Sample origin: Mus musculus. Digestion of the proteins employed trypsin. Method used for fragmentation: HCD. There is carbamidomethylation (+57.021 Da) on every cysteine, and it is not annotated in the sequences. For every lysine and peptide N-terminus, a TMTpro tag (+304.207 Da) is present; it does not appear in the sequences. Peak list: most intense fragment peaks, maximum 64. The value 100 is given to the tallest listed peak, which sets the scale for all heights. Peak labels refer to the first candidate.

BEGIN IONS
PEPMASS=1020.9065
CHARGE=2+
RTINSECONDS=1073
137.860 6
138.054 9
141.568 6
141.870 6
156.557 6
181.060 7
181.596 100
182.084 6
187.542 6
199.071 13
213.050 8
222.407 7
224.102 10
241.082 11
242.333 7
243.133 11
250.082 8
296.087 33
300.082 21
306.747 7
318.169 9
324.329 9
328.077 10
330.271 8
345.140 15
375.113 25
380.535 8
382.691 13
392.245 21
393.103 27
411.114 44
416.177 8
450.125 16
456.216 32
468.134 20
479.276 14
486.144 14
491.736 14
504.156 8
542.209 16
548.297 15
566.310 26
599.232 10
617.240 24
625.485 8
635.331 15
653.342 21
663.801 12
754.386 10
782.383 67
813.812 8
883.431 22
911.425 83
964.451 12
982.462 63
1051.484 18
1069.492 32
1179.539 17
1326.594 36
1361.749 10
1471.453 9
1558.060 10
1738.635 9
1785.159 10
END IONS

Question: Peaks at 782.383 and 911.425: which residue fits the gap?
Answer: The gap is 129.042, which matches glutamate (E), residue mass 129.043.

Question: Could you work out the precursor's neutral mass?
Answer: 2039.798 Da, which is the difference m/z − 1.00728 multiplied by 2.

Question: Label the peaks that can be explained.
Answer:
- b1 +S, 392.245
- b2 +S, 479.276
- b3 +S, 566.310
- b4 +S, 653.342
- b5 +E, 782.383
- b6 +E, 911.425
- b7 +A, 982.462
- b8 +S, 1069.492
- b10 +QE, 1326.594
- y4-H3PO4, 375.113
- y5-H3PO4, 504.156
- y6-H3PO4, 617.240
- b3-H2O, 548.297
- b4-H2O, 635.331
- b7-H2O, 964.451
- b8-H2O, 1051.484
- b9-H2O, 1179.539
- a5, 754.386
- a6, 883.431
- int(EL), 243.133
- int(SQE), 345.140
- int(EASQ), 416.177

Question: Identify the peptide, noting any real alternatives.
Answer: SSSSEEASQELES[+79.9663]DDG
Match probability: 99%